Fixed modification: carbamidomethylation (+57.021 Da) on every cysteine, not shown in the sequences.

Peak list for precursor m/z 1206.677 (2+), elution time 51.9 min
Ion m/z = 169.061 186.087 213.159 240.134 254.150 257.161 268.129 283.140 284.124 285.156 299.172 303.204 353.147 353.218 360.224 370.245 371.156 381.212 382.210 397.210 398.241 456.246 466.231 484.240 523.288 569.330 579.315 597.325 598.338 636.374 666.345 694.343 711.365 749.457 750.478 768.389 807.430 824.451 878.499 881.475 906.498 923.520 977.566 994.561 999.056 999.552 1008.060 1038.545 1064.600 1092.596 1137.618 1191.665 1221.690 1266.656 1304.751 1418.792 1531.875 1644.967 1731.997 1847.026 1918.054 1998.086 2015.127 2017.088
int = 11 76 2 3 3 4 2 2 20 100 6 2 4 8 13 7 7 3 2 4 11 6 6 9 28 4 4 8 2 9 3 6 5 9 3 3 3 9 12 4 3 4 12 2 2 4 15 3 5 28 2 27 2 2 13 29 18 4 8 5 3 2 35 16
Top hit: GQVLPADSLLNLVDVELIYGGVK [almost certain]
Modifications: none
Calculated mass: 2411.3312 Da
Cleavages seen: 19 of 22
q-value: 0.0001
Taxon: Homo sapiens
Interpreted peaks: b3 (285.156), b2 (186.087), y19 (2015.127), y13 (1418.792), y10 (1092.596), y5 (523.288), y11 (1191.665), int PAD (284.124), y14 (1531.875), y19(2+) (1008.060), y12 (1304.751), y4 (360.224), y9 (977.566), y8 (878.499), b4 (398.241), b2-NH3 (169.061), y7 (749.457), int PADSL (484.240), y6 (636.374), int PADSLL (597.325), y16 (1731.997), a4 (370.245), int PADS (371.156), y20(2+) (1064.600), y17 (1847.026), y15 (1644.967), b9 (881.475), a3 (257.161), int LPAD (397.210), y19-NH3(2+) (999.552), b4-NH3 (381.212), b8 (768.389), y18 (1918.054), int VL (213.159), y19-H2O(2+) (999.056), y3 (303.204), b12 (1221.690), b3-NH3 (268.129), y19-NH3 (1998.086), b10 (994.561)

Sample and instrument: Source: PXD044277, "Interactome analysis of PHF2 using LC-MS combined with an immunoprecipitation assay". Source organism: Homo sapiens. Conditions of this sample: strain: HepG2; material: cells; genotype: overexpression of Flag/SBP-tagged PHF2; extract: streptavidin affinity pull-down; treatment: bait: Flag/SBP-PHF2. The digesting enzyme was trypsin. The instrument was Q Exactive, and the fragmentation method was HCD.